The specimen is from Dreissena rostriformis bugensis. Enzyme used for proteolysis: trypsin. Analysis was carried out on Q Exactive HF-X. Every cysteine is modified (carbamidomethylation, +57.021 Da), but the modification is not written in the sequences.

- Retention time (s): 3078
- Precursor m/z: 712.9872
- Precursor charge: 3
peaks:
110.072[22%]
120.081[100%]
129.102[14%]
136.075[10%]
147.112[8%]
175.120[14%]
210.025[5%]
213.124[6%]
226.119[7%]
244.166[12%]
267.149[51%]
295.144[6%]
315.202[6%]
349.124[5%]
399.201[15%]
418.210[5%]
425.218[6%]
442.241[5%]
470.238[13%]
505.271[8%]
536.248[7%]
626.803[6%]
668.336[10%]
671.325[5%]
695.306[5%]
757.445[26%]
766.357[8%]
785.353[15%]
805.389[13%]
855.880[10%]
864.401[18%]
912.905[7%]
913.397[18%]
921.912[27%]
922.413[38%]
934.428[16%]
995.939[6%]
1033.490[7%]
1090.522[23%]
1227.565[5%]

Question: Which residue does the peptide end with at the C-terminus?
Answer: Residue: arginine (R).

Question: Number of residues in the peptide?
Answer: Its length is 19 residues.

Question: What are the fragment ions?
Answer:
ion	m/z
y1 +R	175.120
y4 +QTT	505.271
y5 +Y	668.336
y6 +H	805.389
y7 +E	934.428
y8 +V	1033.490
y9 +G	1090.522
y10 +H	1227.565
y11^2 +N	671.325
y14^2 +GGN	785.353
y16^2 +GT	864.401
y17^2 +D	921.912
b2 +FF	295.144
y16-NH3^2	855.880
y17-H2O^2	912.905
y17-NH3^2	913.397
a2	267.149
imm. H	110.072
imm. F	120.081
imm. Y	136.075
y17^2 M+1	922.413

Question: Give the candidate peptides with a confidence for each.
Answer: FFDGTGGNNHGVEHYQTTR
Chance of being right: 0.99
Other possibilities: none in contention